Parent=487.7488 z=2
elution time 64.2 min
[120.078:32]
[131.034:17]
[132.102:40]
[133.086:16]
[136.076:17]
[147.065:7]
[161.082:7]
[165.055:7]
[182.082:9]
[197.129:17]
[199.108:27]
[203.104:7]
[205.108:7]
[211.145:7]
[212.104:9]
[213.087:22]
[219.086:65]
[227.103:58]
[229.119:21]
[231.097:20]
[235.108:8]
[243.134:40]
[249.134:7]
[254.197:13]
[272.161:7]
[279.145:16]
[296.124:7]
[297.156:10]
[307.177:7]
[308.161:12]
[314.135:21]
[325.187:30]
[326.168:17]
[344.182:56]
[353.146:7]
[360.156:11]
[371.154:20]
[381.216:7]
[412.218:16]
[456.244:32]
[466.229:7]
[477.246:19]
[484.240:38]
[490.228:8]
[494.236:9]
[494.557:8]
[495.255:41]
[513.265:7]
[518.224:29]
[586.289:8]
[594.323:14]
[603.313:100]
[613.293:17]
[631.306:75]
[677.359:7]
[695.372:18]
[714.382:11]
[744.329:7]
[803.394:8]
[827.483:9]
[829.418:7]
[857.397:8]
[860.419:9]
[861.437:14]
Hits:
1. FPDTGIPEV [95%]
Mods: none | Formula: C45H67N9O15 | Theoretical neutral mass: 973.4757 Da | Error: +7.6 ppm | Share of listed intensity explained: 35% | Bond coverage: 4 of 8 | Organism: Homo sapiens | Measured neutral mass: 973.483 Da | Residues whose order the peaks leave open: F1-D3, T4-G5, P7-E8
Fragment ions: 229.119 = y2-H2O, 272.161 = int TGI, 296.124 = int PDT-H2O, 314.135 = int PDT, 326.168 = y3-H2O, 344.182 = y3, 360.156 = b3, 371.154 = int PDTG, 484.240 = int PDTGI, 490.228 = a5, 518.224 = b5, 603.313 = a6, 613.293 = b6-H2O, 631.306 = b6, 857.397 = b8

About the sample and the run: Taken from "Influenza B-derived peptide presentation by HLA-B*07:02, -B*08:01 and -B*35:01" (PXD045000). Sample origin: Homo sapiens. Sample details: strain: C1R.B*35:01; material: B-lymphoblastoid cells; genotype: transfected with HLA-B*35:01; treatment: uninfected; extract: HLA class I peptides immunopurified with W6/32 antibody; fraction: pool 1. Protease digestion: not performed. MS instrument: Q Exactive.